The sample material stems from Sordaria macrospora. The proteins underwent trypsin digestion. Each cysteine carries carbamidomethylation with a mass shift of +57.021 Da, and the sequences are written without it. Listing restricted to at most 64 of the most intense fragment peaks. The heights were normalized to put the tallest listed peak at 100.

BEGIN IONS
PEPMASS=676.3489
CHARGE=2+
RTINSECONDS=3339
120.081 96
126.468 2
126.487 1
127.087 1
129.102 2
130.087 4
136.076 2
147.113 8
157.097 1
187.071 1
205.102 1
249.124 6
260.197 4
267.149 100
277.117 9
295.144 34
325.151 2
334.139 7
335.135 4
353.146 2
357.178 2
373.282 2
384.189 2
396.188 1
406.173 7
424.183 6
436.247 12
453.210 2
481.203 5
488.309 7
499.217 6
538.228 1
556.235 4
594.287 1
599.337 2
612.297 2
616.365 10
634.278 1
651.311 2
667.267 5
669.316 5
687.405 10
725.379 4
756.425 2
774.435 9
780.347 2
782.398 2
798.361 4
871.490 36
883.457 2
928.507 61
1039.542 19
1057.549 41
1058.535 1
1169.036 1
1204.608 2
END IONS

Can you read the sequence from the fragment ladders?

The precursor has m/z 676.3489 and charge 2+, which gives a neutral mass of 1350.683 Da.

y ladder, read from the C-terminal end, beginning with water plus a proton (19.018):
y1 147.113: +128.095 = K
y2 260.197: +113.084 = L/I
y3 373.282: +113.085 = L/I
y4 488.309: +115.027 = D
y5 616.365: +128.056 = Q
y6 687.405: +71.040 = A
y7 774.435: +87.030 = S
y8 871.490: +97.055 = P
y9 928.507: +57.017 = G
y10 1057.549: +129.042 = E
y11 1204.608: +147.059 = F
Remainder from the last y ion to MH+: 147.08 = F

With a proton (1.007) as the starting point, the b ladder from the N-terminus reads:
b2 295.144: +294.137 = maybe F + F
b3 424.183: +129.039 = E
b4 481.203: +57.020 = G

We match the spectrum to FFEGPSAQDIIK, calculated mass 1350.682 Da. Caveat: nothing in these steps tells L from I.

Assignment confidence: firm, 99%
Annotation:
* 120.081 = Imm-F
* 129.102 = y(1)-H2O+
* 130.087 = y(1)-NH3+
* 147.113 = y(1)+
* 187.071 = internal EG
* 249.124 = internal FE-CO
* 260.197 = y(2)+
* 267.149 = a(2)+
* 277.117 = internal FE
* 295.144 = b(2)+
* 334.139 = internal FEG
* 357.178 = internal QDI
* 373.282 = y(3)+
* 384.189 = internal PSAQ
* 396.188 = a(3)+
* 406.173 = b(3)-H2O+
* 424.183 = b(3)+
* 436.247 = y(8)++
* 453.210 = a(4)+
* 481.203 = b(4)+
* 488.309 = y(4)+
* 499.217 = internal PSAQD
* 599.337 = y(5)-NH3+
* 612.297 = internal PSAQDI
* 616.365 = y(5)+
* 687.405 = y(6)+
* 756.425 = y(7)-H2O+
* 774.435 = y(7)+
* 871.490 = y(8)+
* 928.507 = y(9)+
* 1039.542 = y(10)-H2O+
* 1057.549 = y(10)+
* 1204.608 = y(11)+